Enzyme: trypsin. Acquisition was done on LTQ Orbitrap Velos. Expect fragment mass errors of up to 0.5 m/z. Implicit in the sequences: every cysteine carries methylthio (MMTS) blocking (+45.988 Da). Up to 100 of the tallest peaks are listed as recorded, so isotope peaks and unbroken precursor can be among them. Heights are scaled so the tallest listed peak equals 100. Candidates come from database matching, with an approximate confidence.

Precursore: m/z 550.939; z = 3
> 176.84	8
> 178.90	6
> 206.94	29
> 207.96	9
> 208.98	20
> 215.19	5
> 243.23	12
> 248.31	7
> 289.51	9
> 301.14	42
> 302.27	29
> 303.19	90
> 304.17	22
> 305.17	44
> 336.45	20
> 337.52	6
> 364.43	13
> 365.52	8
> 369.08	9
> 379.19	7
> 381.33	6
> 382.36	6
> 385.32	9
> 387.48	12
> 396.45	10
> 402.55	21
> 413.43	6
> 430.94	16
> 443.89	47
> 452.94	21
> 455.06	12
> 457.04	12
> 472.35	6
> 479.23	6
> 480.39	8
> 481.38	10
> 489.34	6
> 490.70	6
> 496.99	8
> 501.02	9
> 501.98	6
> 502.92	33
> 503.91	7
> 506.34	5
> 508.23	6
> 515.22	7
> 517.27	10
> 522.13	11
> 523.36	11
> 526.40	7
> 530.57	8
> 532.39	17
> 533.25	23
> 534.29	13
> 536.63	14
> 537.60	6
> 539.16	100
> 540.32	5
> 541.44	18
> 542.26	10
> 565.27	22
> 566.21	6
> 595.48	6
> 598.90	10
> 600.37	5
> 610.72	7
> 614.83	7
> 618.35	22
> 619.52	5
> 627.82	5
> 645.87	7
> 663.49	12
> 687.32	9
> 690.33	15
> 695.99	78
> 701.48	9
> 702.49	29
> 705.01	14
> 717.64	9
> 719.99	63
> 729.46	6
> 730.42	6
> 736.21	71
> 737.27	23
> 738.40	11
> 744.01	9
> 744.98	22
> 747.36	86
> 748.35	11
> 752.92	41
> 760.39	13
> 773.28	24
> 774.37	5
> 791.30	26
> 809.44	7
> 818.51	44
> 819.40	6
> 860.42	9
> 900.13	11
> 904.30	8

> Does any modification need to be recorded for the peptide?
No, nothing to report.

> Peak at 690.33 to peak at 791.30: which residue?
The distance between the peaks is 100.97, which fits the residue mass of threonine (T), 101.05.

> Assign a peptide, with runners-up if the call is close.
1. LEGLCQTLEEQLTK (prob. 99%)

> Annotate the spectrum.
a2+ (215.19), b2+ (243.23), y2+ (248.31), b7++ (396.45), y7++ (430.94), b8-H2O++ (443.89), b8++ (452.94), y8++ (481.38), y4+ (489.34), b9++ (517.27), y5-H2O+ (600.37), y5+ (618.35), y5+ isotope (619.52), b11++ (645.87), b6+ (690.33), b12++ (702.49), y12++ (705.01), y6+ (747.36), y6+ isotope (748.35), b13++ (752.92), b7+ (791.30), y7+ (860.42), b8+ (904.30)

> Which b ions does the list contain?
b2, b6, b7, b8, b9, b11, b12 and b13.

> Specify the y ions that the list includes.
y2, y4, y5, y6, y7, y8 and y12.

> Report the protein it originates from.
Prefoldin subunit 2 (BEMITA_LOCUS7248, A0A9P0A7Q5), residues 90 to 103.